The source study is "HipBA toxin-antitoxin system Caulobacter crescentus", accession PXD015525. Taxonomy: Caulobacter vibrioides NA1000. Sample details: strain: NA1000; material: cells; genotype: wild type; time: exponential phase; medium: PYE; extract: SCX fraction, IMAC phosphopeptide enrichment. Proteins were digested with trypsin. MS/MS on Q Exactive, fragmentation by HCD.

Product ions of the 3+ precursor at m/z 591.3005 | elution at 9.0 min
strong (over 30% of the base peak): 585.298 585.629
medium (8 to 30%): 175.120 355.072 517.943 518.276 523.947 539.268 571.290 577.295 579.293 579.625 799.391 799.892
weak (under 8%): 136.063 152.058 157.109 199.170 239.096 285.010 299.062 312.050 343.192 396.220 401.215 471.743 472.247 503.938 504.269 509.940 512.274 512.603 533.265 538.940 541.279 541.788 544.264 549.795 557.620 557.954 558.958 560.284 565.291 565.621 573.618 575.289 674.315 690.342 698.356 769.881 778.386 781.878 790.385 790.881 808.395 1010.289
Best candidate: SDLSRDRQEQRPER
Chance of being right: 90%
Runners-up: nothing close
Calculated monoisotopic mass: 1770.8721 Da
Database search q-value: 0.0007
Fragment ions: 157.109: y_1-H2O, 175.120: y_1, 343.192: y_5++, 401.215: y_3, 471.743: y_7++, 523.947: y_12+++, 541.279: b_5-H2O, 544.264: b_9++, 549.795: y_8++, 585.298: prec-H2O+++, 585.629: prec-NH3+++, 674.315: b_6, 790.385: b_13-H2O++, 790.881: b_13-NH3++, 799.391: b_13++, 799.892: b_13++ isotope